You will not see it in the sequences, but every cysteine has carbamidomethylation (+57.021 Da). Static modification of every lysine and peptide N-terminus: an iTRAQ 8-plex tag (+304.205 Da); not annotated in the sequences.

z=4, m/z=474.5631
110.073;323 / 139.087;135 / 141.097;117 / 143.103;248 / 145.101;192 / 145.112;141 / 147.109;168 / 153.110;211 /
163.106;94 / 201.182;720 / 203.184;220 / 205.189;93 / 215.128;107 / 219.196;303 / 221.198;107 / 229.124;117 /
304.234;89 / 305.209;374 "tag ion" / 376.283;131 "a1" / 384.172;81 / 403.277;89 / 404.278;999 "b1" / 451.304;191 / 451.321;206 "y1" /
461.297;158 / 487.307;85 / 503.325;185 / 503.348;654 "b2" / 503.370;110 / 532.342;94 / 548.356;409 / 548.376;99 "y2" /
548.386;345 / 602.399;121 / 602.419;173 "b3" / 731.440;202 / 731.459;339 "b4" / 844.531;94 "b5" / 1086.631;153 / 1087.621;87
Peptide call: VVVELAKPK (almost certain, 99%)
Chemical formula: C67[13C]21H155N20[15N]3O21; Calculated monoisotopic mass: 1894.2383 Da; Mass error: -7.9 ppm; Intensity explained: 35%; Bond coverage: 7 of 8; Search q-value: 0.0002; Observed mass: 1894.223 Da

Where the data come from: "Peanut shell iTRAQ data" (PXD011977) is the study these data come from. Material from Arachis hypogaea was analysed. Sample details: run type: fraction series; material: shell; extract: high-pH reversed-phase peptide fraction; itraq channels: mixed treatment conditions. The digestion used trypsin. The instrument was TripleTOF 5600.